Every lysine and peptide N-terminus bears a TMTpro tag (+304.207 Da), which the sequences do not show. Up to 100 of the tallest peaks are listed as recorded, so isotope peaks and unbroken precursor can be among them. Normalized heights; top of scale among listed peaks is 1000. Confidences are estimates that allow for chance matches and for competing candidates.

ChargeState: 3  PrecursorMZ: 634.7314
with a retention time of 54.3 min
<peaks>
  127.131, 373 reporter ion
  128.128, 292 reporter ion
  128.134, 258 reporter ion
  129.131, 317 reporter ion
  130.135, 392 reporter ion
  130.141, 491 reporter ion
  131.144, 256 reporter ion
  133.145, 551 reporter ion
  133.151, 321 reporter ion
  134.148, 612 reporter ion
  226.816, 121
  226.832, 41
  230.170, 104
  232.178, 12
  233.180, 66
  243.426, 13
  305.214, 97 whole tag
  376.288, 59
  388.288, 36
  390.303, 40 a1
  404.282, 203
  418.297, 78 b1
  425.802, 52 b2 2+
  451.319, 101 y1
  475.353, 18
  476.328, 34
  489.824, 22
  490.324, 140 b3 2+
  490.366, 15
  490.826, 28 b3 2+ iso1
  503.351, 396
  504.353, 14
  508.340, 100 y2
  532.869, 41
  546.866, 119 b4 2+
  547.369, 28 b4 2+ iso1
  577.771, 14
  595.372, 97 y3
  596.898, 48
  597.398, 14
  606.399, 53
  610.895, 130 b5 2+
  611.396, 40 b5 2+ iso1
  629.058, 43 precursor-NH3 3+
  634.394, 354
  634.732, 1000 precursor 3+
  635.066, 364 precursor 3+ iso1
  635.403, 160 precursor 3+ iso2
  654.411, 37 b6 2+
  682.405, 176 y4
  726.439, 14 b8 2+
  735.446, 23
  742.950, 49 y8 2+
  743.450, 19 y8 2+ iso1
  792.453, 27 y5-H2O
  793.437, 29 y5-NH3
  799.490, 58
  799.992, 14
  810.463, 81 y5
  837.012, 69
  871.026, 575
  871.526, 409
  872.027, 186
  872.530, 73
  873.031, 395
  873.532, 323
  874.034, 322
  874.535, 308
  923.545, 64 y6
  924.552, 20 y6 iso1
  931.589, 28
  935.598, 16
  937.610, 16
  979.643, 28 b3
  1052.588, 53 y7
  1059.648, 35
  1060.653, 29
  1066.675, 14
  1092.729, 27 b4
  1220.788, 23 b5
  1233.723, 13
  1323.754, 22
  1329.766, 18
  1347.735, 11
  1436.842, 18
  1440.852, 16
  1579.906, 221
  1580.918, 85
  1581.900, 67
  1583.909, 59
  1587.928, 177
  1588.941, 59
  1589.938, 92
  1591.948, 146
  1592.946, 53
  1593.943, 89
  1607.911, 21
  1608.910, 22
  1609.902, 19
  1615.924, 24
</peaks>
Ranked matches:
* LKELQSSGK | 0.99
Modified residues: only the fixed ones
Elemental formula: C66[13C]21H151N15[15N]6O24
Theoretical neutral mass: 1901.1767 Da
Share of listed intensity explained: 55%
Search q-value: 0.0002
Source protein: Branched-chain amino acid transport system substrate-binding protein (livJ, Q6MGQ1)
Protein positions: 376-384

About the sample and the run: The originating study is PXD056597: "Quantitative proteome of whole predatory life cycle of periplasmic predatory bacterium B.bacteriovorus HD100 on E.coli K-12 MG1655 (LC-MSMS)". The origin of the sample is Bdellovibrio bacteriovorus HD100. The study measures the proteome of the predatory bacterium Bdellovibrio bacteriovorus HD100 across its whole predatory life cycle on Escherichia coli K-12 MG1655 prey, sampling from 15 min to 7 h after mixing, plus attack-phase predator and prey-only controls. Each biological replicate (five in total) was TMTpro 18-plex labelled with a pooled reference, then fractionated at high pH before LC-MS/MS. Recorded for this sample: strain: HD100 and K-12 MG1655; material: cell pellet; genotype: wild type; medium: Ca/HEPES buffer. The digestion used trypsin. Measured on Orbitrap Fusion Lumos.